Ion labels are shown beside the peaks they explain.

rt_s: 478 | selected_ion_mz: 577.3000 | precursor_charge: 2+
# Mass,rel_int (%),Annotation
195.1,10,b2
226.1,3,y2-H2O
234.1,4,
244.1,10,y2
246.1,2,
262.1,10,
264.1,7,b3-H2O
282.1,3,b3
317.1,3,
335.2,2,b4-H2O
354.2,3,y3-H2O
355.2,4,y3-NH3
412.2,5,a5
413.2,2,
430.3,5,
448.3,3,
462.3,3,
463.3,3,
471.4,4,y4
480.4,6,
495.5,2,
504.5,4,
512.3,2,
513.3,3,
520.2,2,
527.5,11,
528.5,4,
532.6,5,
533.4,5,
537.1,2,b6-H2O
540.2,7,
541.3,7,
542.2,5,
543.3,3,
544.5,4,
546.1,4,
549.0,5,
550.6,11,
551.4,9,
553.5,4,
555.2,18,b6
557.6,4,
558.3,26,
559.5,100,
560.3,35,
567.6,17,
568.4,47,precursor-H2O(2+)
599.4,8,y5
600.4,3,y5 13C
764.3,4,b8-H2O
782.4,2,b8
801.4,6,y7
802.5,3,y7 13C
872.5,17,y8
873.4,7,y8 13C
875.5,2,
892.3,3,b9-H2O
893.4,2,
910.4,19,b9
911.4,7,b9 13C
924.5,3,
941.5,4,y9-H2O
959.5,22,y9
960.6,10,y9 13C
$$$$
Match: GHSASDKVQPK
Chance of being right: 0.99
Mods: none
Intensity explained: 42%
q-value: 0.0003
Source protein: Origin recognition complex subunit 2 (ORC2, Q13416)
Location: 141-151

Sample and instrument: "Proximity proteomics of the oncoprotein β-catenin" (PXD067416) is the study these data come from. Species: Homo sapiens. Sample details: strain: HEK293T; material: cells, streptavidin pull-down of biotinylated proteins; treatment: biotin; dose: 50 µM biotin; time: 18 h biotin labelling; medium: DMEM with 10% fetal bovine serum. The digest was prepared with trypsin. Instrument: LTQ Orbitrap Velos (fragmentation by CID). Expect fragment mass errors of up to 0.5 m/z.